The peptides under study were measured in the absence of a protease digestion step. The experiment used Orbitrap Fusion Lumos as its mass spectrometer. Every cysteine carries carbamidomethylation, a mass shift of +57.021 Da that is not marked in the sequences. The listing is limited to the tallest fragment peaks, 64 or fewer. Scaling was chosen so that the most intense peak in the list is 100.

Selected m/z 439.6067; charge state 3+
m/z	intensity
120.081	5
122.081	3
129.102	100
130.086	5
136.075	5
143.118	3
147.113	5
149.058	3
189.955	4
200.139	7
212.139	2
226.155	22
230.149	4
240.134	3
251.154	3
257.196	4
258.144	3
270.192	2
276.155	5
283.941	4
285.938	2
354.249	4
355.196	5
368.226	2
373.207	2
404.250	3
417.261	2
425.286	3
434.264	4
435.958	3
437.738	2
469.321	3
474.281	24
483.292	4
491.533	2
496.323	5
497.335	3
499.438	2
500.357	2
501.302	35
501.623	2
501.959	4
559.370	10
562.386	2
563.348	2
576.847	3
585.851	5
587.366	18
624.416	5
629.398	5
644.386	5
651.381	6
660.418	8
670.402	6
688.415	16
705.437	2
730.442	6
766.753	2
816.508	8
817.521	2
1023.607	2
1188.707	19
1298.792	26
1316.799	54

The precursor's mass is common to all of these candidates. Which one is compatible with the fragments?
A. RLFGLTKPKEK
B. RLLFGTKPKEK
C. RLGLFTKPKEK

Selected: A, RLFGLTKPKEK. b and y ions that find a matching peak: 14 for A, 12 for B and 12 for C.

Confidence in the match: 99%
Explained peaks: 129.102 (y1-H2O), 1316.799 (parent), 501.302 (y4), 474.281 (b4), 587.366 (b5), 688.415 (b6), 559.370 (a5), 816.508 (b7), 660.418 (a6), 670.402 (b6-H2O), 730.442 (y6), 147.113 (y1), 585.851 (b10++), 355.196 (internal PKE), 130.086 (y1-NH3), 629.398 (y5), 120.081 (imm(F)), 276.155 (y2), 483.292 (y4-H2O), 354.249 (internal KPK), 404.250 (y3), 251.154 (y4++), 258.144 (y2-H2O), 576.847 (b10-H2O++), 270.192 (b2), 417.261 (b3)